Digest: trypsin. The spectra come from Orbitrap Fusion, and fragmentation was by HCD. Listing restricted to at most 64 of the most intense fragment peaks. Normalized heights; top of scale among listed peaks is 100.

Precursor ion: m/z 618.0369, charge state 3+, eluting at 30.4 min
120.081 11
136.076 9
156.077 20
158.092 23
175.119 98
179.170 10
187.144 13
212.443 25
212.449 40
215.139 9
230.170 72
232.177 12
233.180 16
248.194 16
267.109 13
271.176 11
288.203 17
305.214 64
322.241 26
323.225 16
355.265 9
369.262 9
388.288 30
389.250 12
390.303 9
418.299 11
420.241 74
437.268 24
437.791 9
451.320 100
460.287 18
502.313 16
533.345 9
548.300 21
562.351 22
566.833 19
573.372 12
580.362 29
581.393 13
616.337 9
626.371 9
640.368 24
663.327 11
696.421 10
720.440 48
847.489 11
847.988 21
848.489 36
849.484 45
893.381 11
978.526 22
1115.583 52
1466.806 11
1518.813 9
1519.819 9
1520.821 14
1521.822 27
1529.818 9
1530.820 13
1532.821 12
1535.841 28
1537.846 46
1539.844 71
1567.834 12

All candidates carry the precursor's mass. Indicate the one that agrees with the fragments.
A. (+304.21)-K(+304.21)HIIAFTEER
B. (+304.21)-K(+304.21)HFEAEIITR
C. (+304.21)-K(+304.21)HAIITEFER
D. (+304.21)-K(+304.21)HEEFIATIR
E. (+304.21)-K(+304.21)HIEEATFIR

Candidate D, (+304.21)-K(+304.21)HEEFIATIR. Matched b and y fragment ions: 5 for A, 6 for B, 5 for C, 14 for D and 6 for E.

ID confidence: very strong
Assigned peaks: imm(F) (120.081); y1-17 (158.092); y1 (175.119); y2-17 (271.176); y2 (288.203); cleaved tag (305.214); b1^2+ (369.262); y3 (389.250); b2^2+ (437.791); y4 (460.287); b3^2+ (502.313); b4^2+ (566.833); y5 (573.372); b5^2+ (640.368); y6 (720.440); y7 (849.484); y8 (978.526); y9 (1115.583)